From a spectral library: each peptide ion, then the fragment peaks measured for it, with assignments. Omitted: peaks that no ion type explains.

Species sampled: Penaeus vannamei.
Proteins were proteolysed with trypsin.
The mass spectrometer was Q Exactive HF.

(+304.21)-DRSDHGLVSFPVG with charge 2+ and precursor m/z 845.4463
	mz=110.071 int=11 (Imm-H)
	mz=169.133 int=40 (int PV-28)
	mz=175.107 int=5 (y2)
	mz=197.128 int=42 (int PV)
	mz=217.133 int=4 (int FP-28)
	mz=245.128 int=5 (int FP)
	mz=272.160 int=77 (y3)
	mz=419.229 int=11 (y4)
	mz=420.233 int=12 (b1)
	mz=477.735 int=5 (b6-18^2)
	mz=478.227 int=4 (b6-17^2)
	mz=486.740 int=56 (b6^2)
	mz=534.277 int=4 (b7-18^2)
	mz=534.773 int=6 (b7-17^2)
	mz=543.282 int=77 (b7^2)
	mz=583.809 int=5 (b8-18^2)
	mz=592.817 int=48 (b8^2)
	mz=627.327 int=100 (b9-18^2)
	mz=636.333 int=33 (b9^2)
	mz=700.861 int=26 (b10-18^2)
	mz=709.865 int=12 (b10^2)
	mz=758.397 int=6 (b11^2)
	mz=778.393 int=34 (b4)
	mz=915.451 int=6 (b5)
	mz=972.476 int=5 (b6)
	mz=1057.562 int=5 (a7)
	mz=1085.560 int=7 (b7)
	mz=1156.632 int=9 (a8)
	mz=1184.616 int=6 (b8)
	mz=1253.651 int=8 (b9-18)
	mz=1390.728 int=26 (a10)
	mz=1418.723 int=13 (b10)
How sure: confident

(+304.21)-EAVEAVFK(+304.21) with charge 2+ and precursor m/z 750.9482
	mz=102.056 int=4 (Imm-E)
	mz=305.209 int=16 (tag ion)
	mz=434.254 int=18 (b1)
	mz=451.314 int=100 (y1)
	mz=505.289 int=10 (b2)
	mz=598.384 int=9 (y2)
	mz=604.359 int=9 (b3)
	mz=733.402 int=11 (b4)
	mz=804.435 int=11 (b5)
	mz=897.529 int=6 (y5)
	mz=903.511 int=8 (b6)
	mz=1050.561 int=4 (b7)
How sure: confident